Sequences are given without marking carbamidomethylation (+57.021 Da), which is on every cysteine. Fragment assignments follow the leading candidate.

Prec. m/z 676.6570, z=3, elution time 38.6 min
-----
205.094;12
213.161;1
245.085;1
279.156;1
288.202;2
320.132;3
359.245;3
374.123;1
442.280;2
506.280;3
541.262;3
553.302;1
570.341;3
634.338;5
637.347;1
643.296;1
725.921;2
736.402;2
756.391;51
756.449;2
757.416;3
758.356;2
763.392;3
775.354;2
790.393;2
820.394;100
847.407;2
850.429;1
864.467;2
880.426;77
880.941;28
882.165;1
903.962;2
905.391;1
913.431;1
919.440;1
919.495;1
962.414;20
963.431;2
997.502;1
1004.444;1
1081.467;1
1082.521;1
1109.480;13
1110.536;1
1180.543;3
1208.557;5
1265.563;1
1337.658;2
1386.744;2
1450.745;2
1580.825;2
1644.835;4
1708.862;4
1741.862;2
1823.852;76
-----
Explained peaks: 820.394 [y7]; 1823.852 [y15]; 756.391 [y7-CH4SO]; 962.414 [b8]; 1109.480 [b9]; 205.094 [b2]; 1208.557 [b10]; 634.338 [y5]; 1644.835 [y14-CH4SO]; 1708.862 [y14]; 506.280 [y4]; 320.132 [b3]; 570.341 [y5-CH4SO]; 1180.543 [a10]; 763.392 [y6]; 359.245 [y3]; 1450.745 [y12]; 790.393 [y13 2+]; 1337.658 [y11]; 847.407 [b7]; 1386.744 [y12-CH4SO]; 963.431 [b8 M+1]; 288.202 [y2]; 442.280 [y4-CH4SO]; 1265.563 [b11]; 919.440 [y8]; 374.123 [int(DEE)]
Sequence: GFDEEIRDFVGEQM[Oxidation]ALR (99%)
Molecular formula: C87H134N24O30S; Theoretical neutral mass: 2026.9418 Da; Mass error: +3.6 ppm; Cleavages seen: 14 of 16; From protein: Glutathione reductase (COLO4_05102, A0A1R3KRY0); Organism: Corchorus olitorius; Precursor neutral mass: 2026.949 Da; Residues the ladder does not order: G1-F2, L16-R17

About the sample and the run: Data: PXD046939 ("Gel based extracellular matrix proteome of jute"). The sample under study is from Corchorus olitorius. Proteolysis was carried out with trypsin. The experiment used TripleTOF 6600 as its mass spectrometer.